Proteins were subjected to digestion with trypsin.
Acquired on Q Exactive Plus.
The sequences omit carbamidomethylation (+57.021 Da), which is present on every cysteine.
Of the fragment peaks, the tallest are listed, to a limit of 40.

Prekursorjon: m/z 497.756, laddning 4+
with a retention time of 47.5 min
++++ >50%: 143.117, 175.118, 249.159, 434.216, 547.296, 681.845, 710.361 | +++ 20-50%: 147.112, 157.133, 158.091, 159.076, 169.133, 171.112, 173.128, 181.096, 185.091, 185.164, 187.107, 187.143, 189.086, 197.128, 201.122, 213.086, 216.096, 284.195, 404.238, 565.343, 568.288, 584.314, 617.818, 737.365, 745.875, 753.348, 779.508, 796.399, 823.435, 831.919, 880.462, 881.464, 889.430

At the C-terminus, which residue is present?
Arginine, written R.

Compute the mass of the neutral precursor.
1986.995 Da. Working: subtract the proton mass 1.00728 from the m/z, then multiply by 4.

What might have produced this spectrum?
LPDATQGAEHLRDVFYR - confident

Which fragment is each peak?
y1 (175.118), y4 (584.314), y9++ (617.818), y11++ (681.845), y12++ (745.875), y13++ (796.399), y14++ (831.919), y15++ (889.430), y1-NH3 (158.091), y12-NH3++ (737.365)

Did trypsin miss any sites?
It contains 1, located after R12.